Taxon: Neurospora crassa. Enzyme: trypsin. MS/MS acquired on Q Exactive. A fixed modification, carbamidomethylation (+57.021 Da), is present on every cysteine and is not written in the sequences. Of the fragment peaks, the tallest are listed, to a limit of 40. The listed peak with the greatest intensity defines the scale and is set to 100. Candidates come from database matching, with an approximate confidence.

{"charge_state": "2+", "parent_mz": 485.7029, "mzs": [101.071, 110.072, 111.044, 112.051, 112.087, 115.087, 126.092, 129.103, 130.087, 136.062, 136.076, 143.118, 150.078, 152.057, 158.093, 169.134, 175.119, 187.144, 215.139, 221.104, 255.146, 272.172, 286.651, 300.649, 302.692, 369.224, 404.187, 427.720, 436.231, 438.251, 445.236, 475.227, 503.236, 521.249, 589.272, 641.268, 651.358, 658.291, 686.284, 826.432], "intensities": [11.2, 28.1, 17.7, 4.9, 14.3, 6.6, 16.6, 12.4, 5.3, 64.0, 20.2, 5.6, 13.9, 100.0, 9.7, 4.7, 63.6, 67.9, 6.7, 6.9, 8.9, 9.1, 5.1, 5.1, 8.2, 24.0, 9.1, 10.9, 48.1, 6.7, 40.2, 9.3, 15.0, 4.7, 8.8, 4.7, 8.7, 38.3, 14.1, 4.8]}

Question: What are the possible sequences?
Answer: {"TLS(+79.97)NANDR": "99%"}

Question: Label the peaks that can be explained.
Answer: 187.144 [a2]; 175.119 [y1]; 658.291 [y6-H3PO4]; 112.087 [immonium R-NH3]; 158.093 [y1-NH3]; 475.227 [y4]; 404.187 [y3]; 589.272 [y5]; 215.139 [b2]

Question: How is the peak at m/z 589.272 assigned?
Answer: The peak at m/z 589.272 is assigned to y5, which represents the last 5 residues (NANDR), charge 1+.

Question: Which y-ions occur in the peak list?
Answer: y1, y3, y4 and y5.